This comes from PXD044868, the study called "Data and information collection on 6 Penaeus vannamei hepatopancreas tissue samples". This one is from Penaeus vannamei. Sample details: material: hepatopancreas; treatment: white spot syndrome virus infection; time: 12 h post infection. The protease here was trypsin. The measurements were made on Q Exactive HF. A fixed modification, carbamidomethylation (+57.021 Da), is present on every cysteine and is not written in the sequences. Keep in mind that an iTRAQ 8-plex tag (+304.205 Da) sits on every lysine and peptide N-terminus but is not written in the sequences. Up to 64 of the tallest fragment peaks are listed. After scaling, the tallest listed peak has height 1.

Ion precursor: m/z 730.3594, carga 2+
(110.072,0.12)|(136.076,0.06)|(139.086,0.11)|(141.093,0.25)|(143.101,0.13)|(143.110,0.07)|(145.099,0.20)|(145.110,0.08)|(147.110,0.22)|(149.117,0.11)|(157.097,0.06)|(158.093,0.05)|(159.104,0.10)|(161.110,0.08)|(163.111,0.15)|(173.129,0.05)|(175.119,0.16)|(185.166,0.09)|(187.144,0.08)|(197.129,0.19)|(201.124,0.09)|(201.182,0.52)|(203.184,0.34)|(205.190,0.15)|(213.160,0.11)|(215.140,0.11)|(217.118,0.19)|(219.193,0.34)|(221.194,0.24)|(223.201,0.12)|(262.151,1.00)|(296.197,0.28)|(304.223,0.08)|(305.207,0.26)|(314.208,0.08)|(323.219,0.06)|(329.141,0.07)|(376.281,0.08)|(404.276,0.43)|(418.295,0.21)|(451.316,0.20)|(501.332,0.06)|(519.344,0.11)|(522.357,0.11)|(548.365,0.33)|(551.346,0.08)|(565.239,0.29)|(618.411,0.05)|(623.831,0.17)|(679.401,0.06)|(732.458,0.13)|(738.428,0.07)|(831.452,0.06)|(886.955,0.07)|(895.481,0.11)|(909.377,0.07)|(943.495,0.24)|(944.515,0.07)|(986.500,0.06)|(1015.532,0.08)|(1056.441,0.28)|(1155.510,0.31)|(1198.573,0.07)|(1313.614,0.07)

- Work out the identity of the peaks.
  y1 +R (175.12); y2 +S (262.15); y5 +MGD (565.24); y8 +QTD (909.38); y9 +F (1056.44); b1 +V (404.28); b2 +F (551.35); b3 +Q (679.40); b5 +TD (895.48); b8 +MGD (1198.57); y1-17 (158.09); a1 (376.28)

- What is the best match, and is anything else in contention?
  1. VFQTDMGDSR 0.99

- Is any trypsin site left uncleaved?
  No, none.

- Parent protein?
  Putative chondroadherin-like protein (C7M84_004348, A0A423TKQ5), residues 104 to 113.

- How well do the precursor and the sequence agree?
  Calculated m/z: 730.3613; error: -2.6 ppm.

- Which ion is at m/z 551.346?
  What appears at m/z 551.346 is b2, namely the first 2 residues (VF), charge 1+.